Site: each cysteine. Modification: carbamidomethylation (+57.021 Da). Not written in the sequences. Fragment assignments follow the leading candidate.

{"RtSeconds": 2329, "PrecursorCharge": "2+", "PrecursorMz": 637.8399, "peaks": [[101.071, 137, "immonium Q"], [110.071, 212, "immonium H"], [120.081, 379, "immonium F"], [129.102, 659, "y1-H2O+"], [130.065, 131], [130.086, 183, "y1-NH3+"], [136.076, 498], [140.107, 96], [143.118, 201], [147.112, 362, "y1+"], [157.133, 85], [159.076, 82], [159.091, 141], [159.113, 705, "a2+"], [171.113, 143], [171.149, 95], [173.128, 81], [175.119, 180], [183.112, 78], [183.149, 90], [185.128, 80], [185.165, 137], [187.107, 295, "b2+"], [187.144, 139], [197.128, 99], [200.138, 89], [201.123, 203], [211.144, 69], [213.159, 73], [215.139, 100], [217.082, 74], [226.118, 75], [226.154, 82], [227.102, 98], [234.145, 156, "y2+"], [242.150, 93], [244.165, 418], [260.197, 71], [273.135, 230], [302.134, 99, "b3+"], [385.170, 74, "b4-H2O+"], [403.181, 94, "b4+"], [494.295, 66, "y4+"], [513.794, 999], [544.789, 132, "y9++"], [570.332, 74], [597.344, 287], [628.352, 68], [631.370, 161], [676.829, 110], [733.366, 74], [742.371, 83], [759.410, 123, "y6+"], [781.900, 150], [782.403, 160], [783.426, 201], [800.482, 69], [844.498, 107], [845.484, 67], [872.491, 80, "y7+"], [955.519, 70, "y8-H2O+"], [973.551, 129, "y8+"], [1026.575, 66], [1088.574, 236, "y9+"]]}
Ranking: {"SVDTIQHFLSK": "high, 99%"}
Formula: C57H91N15O18 | Bonds covered: 7 of 10 | Order not shown by the fragments: S1-V2, Q6-H7, F8-L9

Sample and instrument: Cleaved with trypsin.